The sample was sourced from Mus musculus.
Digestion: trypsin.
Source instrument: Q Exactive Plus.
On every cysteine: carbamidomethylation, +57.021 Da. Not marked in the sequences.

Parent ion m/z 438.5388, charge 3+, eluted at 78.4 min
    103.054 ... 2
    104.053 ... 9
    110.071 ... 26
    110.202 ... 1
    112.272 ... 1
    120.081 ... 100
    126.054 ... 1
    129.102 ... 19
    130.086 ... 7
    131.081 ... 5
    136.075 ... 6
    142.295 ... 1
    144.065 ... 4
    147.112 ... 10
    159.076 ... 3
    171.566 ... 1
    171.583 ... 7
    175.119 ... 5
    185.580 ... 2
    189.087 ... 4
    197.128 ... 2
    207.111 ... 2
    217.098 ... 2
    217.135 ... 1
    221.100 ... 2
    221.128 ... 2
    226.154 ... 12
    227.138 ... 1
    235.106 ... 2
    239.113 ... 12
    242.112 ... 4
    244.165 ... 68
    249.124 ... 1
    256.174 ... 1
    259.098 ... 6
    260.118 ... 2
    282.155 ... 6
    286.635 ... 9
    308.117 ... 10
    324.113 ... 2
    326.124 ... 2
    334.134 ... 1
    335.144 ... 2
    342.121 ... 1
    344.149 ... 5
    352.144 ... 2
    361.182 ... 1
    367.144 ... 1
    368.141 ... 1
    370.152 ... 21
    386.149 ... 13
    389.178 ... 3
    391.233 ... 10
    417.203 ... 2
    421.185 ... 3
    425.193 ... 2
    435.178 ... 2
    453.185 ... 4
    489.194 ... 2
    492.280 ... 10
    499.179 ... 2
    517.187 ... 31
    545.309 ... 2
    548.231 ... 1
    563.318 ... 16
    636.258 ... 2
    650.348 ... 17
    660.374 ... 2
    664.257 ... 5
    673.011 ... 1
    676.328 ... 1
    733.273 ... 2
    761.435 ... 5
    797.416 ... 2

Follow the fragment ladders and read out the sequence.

Charge 3+ and m/z 438.5388 put the neutral mass of the precursor at 1312.595 Da.

The y ions, taken from the C-terminus, build up from water plus a proton (19.018):
y1 147.112: +128.094 = K
y2 244.165: +97.053 = P
y3 391.233: +147.068 = F
y4 492.280: +101.047 = T
y5 563.318: +71.038 = A
y6 650.348: +87.030 = S
y7 797.416: +147.068 = F
Intact peptide (MH+) less the final y ion: 516.19 = an unresolved gap

Start at 1.007 (a proton) and follow the b series from the N-terminus:
b2 239.113: +238.106 = tentatively H + T, order unknown
b3 370.152: +131.039 = M
b4 517.187: +147.035 = M(+15.99)
b5 664.257: +147.070 = F

Partial sequence: <238.106>MM(ox)FSATFPK.

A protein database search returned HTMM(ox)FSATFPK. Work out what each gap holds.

238.106 Da is HT, whose residues add up to 238.107.
Whole peptide: calculated 1312.594 Da, measured 1312.595.

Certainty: 0.85
Runners-up: HTM(ox)MFSATFPK (confidence 0.15)
Assignments (first sequence): imm(F) 120.08; y2 244.17; b4 517.19; imm(H) 110.07; b3 370.15; y1-H2O 129.10; y6 650.35; y5 563.32; b2 239.11; y2-H2O 226.15; y3 391.23; y4 492.28; y1 147.11; imm(M) 104.05; y1-NH3 130.09; b4++ 259.10; b5 664.26; internal SA-CO 131.08; b8-H2O++ 453.19; internal SA 159.08; y5-H2O 545.31; internal TF-CO 221.13; a5 636.26; a4 489.19; internal FS 235.11; b4-H2O 499.18; internal FS-H2O 217.10; b2-H2O 221.10; internal FS-CO 207.11; y7 797.42; b6-H2O 733.27; b3-H2O 352.14; prec-CH4SO+++ 417.20; b3++ 185.58; y2-NH3 227.14; internal TF 249.12; b6-H2O++ 367.14